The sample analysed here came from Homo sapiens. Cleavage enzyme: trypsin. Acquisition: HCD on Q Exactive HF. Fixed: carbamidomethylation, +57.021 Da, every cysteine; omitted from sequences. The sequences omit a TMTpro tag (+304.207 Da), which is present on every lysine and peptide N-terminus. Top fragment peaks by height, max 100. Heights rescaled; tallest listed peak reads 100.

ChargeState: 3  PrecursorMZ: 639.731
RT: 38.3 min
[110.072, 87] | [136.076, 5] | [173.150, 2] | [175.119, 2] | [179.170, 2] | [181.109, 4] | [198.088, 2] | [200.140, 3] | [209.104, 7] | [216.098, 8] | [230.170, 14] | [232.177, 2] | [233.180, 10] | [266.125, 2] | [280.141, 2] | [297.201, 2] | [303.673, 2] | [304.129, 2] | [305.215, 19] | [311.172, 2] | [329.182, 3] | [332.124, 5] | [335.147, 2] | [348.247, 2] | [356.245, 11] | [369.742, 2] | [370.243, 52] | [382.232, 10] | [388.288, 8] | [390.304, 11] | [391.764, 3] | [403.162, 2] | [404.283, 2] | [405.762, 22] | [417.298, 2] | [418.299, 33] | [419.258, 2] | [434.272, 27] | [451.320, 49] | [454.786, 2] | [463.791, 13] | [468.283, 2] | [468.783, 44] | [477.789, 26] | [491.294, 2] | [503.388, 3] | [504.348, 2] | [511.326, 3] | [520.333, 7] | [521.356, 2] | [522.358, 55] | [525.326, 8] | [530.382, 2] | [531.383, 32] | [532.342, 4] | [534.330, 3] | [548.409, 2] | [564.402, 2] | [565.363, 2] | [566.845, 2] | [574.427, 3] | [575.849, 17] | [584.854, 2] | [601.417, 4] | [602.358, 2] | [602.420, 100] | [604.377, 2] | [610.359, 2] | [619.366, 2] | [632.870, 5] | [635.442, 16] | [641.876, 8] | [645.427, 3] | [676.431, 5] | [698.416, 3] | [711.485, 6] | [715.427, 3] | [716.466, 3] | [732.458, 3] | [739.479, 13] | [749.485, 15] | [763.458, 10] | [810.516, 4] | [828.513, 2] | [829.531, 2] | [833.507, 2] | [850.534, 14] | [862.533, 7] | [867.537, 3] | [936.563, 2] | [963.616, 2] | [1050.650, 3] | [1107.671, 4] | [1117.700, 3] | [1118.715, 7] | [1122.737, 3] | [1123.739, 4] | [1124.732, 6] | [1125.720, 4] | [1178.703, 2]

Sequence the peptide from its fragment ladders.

Charge 3+ and m/z 639.731 put the neutral mass of the precursor at 1916.171 Da.

y series from the C-terminal end, starting value H2O + H+ (19.018):
y1 451.320: +432.302 = K(+304.21)
y2 522.358: +71.038 = A
y3 635.442: +113.084 = L/I
y4 749.485: +114.043 = N
y5 850.534: +101.049 = T
y6 963.616: +113.082 = L/I
y7 1050.650: +87.034 = S
y8 1107.671: +57.021 = G
y9 1178.703: +71.032 = A
MH+ minus the last y ion: 738.48 = an unresolved gap

Reading the b ions from the N-terminus, with a proton (1.007) as the start:
b1 418.299: +417.292 = L/I with the terminal +304.21
b2 531.383: +113.084 = L/I
b3 602.420: +71.037 = A
b4 739.479: +137.059 = H
b5 810.516: +71.037 = A
b6 867.537: +57.021 = G

The assignment is LIAHAGSLTNLAK, and calculation gives its mass as 1916.170 Da. The mass differences alone cannot distinguish L from I.

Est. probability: 99%
Annotated peaks:
451.320: y1
522.358: y2
635.442: y3
749.485: y4
850.534: y5
963.616: y6
1050.650: y7
1107.671: y8
1178.703: y9
418.299: b1
531.383: b2
602.420: b3
739.479: b4
370.243: b4(2+)
810.516: b5
405.762: b5(2+)
867.537: b6
434.272: b6(2+)
477.789: b7(2+)
534.330: b8(2+)
584.854: b9(2+)
641.876: b10(2+)
698.416: b11(2+)
504.348: y2-H2O
732.458: y4-NH3
833.507: y5-NH3
936.563: b7-H2O
468.783: b7-H2O(2+)
525.326: b8-H2O(2+)
575.849: b9-H2O(2+)
632.870: b10-H2O(2+)
390.304: a1
503.388: a2
574.427: a3
711.485: a4
181.109: int AH-CO
198.088: int TN-H2O
209.104: int AH
216.098: int TN
266.125: int HAG
280.141: int AHA
311.172: int LTN-H2O
329.182: int LTN
110.072: imm H
305.215: whole tag